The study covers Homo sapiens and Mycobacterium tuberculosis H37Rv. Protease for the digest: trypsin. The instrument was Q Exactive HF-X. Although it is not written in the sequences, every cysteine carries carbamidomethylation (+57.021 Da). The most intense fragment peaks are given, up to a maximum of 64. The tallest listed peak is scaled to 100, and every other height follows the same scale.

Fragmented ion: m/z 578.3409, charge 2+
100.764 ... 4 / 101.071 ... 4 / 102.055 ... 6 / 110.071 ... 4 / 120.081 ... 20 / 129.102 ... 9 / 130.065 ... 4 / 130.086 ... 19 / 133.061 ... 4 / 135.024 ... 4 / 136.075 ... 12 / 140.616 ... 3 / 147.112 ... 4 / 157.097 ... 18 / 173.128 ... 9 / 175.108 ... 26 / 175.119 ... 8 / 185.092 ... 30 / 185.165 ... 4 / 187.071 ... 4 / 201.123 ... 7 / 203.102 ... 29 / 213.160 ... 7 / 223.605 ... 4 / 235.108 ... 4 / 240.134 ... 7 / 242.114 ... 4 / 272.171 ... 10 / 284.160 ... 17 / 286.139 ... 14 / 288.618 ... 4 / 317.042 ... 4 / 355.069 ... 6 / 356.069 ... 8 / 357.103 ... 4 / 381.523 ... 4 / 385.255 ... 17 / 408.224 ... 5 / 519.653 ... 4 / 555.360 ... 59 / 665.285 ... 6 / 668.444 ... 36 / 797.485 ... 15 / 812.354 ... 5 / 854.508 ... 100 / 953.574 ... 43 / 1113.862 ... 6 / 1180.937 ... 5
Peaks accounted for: y1 +R (175.119), y2 +P (272.171), y3 +L (385.255), y5 +GI (555.360), y6 +I (668.444), y7 +E (797.485), y8 +G (854.508), y9 +V (953.574), b2 +TT (203.102), b2-H2O (185.092), b3-H2O (284.160), a2 (175.108), VG-CO internal (129.102), VG internal (157.097), TV-CO internal (173.128), GE internal (187.071), TV internal (201.123), VGE internal (286.139), imm(E) (102.055)
Peptide: TTVGEIGILPR (very strong)
Calculated mass: 1154.6659 Da
Bond coverage: 8 of 10
Protein match: ATP synthase epsilon chain (atpC, P9WPV1)
Species: Mycobacterium tuberculosis
Order not shown by the fragments: G7-I8